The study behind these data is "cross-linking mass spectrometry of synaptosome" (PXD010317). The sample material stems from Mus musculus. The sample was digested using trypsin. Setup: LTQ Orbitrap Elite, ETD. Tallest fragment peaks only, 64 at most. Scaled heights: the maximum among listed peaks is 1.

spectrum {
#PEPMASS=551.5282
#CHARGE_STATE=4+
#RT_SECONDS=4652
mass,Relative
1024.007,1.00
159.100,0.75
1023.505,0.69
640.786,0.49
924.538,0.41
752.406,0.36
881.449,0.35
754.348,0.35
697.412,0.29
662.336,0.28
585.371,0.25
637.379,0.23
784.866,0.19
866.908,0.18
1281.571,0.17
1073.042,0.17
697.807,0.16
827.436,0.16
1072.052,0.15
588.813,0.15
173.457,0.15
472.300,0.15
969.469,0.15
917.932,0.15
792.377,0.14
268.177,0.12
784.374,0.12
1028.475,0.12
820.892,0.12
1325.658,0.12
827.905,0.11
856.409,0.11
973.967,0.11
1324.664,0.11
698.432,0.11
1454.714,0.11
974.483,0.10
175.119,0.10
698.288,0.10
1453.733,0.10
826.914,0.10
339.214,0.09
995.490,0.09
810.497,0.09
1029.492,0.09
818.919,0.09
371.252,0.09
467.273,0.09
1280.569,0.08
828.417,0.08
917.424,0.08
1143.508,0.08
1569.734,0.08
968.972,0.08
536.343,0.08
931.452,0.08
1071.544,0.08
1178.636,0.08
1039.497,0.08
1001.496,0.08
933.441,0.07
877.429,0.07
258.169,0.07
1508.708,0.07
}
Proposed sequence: HLAQIGDEM[Oxidation]DHNIQPTLVR
How sure: almost certain, 99%
Modifications: oxidation on M9
Mass error: -0.7 ppm
Matched intensity: 72%
Cleavages seen: 15 of 18
Source protein: BH3-interacting domain death agonist (Bid, P70444)
Species: Mus musculus
Assigned peaks:
- z1, 159.100
- y1, 175.119
- z2, 258.169
- c2, 268.177
- c3, 339.214
- z3, 371.252
- c4, 467.273
- z4, 472.300
- y5, 585.371
- z10++, 588.813
- c6, 637.379
- c11++, 640.786
- z11++, 662.336
- z6, 697.412
- c12++, 697.807
- c7, 752.406
- c13++, 754.348
- z13++, 784.374
- z7, 810.497
- c15++, 866.908
- c8, 881.449
- c16++, 917.424
- c16++ isotope, 917.932
- z8, 924.538
- z16++, 933.441
- z17++, 968.972
- z17++ isotope, 969.469
- c17++, 973.967
- c18++, 1023.505
- c18++ isotope, 1024.007
- c9, 1028.475
- c10, 1143.508
- c11, 1280.569
- z11+H, 1324.664
- z11+H isotope, 1325.658